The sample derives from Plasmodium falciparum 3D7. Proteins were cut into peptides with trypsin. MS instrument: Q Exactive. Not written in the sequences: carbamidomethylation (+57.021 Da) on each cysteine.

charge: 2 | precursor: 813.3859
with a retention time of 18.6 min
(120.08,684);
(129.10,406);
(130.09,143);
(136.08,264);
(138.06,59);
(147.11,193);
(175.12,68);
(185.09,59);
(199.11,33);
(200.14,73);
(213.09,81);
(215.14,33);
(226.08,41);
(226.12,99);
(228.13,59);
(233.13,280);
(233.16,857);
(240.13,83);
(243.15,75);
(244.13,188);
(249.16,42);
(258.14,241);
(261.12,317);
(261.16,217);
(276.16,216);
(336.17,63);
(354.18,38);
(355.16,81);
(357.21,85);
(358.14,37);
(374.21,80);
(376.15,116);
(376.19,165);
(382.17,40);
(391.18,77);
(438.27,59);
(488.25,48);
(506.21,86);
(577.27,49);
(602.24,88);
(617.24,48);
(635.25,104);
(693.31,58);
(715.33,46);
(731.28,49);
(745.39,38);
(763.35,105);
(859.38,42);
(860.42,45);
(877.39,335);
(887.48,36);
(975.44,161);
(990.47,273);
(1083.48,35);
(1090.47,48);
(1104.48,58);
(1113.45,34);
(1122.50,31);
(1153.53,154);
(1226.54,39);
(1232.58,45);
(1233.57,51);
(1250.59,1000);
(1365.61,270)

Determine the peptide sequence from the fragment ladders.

The precursor at m/z 813.3859, charge 2+, has a neutral mass of 1624.757 Da.

The y ions, taken from the C-terminus, build up from water plus a proton (19.018):
y1 147.11: +128.09 = K
y2 276.16: +129.05 = E
y3 391.18: +115.02 = D
y4 506.21: +115.03 = D
y5 635.25: +129.04 = E
y6 763.35: +128.10 = K
y7 877.39: +114.04 = N
y8 990.47: +113.08 = L/I
y9 1153.53: +163.06 = Y
y10 1250.59: +97.06 = P
y11 1365.61: +115.02 = D
From the last y ion up to MH+: 260.15 = possibly F + L/I

Here is the b series, read from the N-terminus and starting from a proton (1.007):
b2 261.16: +260.15 = possibly F + L/I
b3 376.19: +115.03 = D

So far the sequence reads (260.15 Da)DPYLNKEDDEK, with masses in place of the unread parts. I and L are not distinguished.

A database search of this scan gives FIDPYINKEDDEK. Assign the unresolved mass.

FI weighs 260.152, for the gap of 260.15.
The peptide's calculated mass is 1624.762 Da.

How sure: 0.99
Interpreted peaks:
120.08  F immonium
129.10  y1-H2O
130.09  y1-NH3
136.08  Y immonium
147.11  y1
185.09  int(DP-CO)
200.14  int(IN-CO)
213.09  int(DP)
228.13  int(IN)
233.13  int(PY-CO)
233.16  a2
243.15  int(NK)
258.14  y2-H2O
261.12  int(PY)
261.16  b2
276.16  y2
374.21  int(PYI)
376.15  int(DPY)
376.19  b3
391.18  y3
488.25  int(PYIN)
506.21  y4
577.27  y9++
617.24  y5-H2O
635.25  y5
745.39  int(PYINKE)
763.35  y6
859.38  y7-H2O
877.39  y7
990.47  y8
1153.53  y9
1232.58  y10-H2O
1233.57  y10-NH3
1250.59  y10
1365.61  y11